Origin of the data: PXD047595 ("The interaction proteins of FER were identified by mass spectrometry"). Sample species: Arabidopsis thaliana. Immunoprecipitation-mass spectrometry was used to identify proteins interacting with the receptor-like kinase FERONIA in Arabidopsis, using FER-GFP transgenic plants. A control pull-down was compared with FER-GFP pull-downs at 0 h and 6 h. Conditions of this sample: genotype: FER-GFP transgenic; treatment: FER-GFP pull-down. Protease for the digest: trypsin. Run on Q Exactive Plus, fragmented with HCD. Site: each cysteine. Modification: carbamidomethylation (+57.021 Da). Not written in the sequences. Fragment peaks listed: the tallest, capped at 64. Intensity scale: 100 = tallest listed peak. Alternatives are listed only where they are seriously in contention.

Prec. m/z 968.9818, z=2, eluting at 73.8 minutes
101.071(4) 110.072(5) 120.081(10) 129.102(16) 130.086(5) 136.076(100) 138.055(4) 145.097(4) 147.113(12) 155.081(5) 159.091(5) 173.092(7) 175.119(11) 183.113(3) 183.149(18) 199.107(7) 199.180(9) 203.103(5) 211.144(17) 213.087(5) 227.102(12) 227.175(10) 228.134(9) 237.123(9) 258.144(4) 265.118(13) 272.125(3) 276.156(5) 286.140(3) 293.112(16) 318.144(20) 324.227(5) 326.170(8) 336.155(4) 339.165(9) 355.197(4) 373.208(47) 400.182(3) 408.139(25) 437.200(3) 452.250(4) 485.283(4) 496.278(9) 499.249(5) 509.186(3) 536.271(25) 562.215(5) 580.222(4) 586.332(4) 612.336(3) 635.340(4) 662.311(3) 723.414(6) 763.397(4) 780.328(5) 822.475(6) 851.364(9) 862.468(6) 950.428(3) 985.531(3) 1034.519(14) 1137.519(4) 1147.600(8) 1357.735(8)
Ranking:
* ATYEDPLLGDVQVYPEK (secure, 99%)
Modifications: none; Chemical formula: C88H133N19O30; Error: +1.3 ppm; Intensity explained: 81%; From protein: Elongation factor 2 (LOS1, Q9ASR1); Position in protein: 190-206; Organism: Arabidopsis thaliana; Neutral mass: 1935.949 Da; Residues the ladder does not order: A1-T2, E4-D5, P6-L7, G9-D10
Identified fragments:
m/z 101.071: imm Q
m/z 129.102: y1-H2O
m/z 130.086: y1-NH3
m/z 136.076: imm Y
m/z 145.097: a2
m/z 147.113: y1
m/z 155.081: b2-H2O
m/z 173.092: b2
m/z 183.149: int(PL-CO)
m/z 199.107: int(PE-CO)
m/z 199.180: int(LL-CO)
m/z 211.144: int(PL)
m/z 213.087: int(DP)
m/z 227.102: int(PE)
m/z 227.175: int(LL)
m/z 228.134: int(VQ)
m/z 237.123: int(TY-CO)
m/z 258.144: y2-H2O
m/z 265.118: int(TY)
m/z 272.125: int(GDV)
m/z 276.156: y2
m/z 286.140: int(LGD)
m/z 293.112: int(YE)
m/z 318.144: b3-H2O
m/z 324.227: int(PLL)
m/z 326.170: int(DPL)
m/z 336.155: b3
m/z 355.197: y3-H2O
m/z 373.208: y3
m/z 400.182: int(GDVQ)
m/z 408.139: int(YED)
m/z 496.278: int(PLLGD)
m/z 509.186: int(TYED)
m/z 536.271: y4
m/z 562.215: b5-H2O
m/z 580.222: b5
m/z 635.340: y5
m/z 763.397: y6
m/z 862.468: y7
m/z 1034.519: y9
m/z 1147.600: y10
m/z 1357.735: y12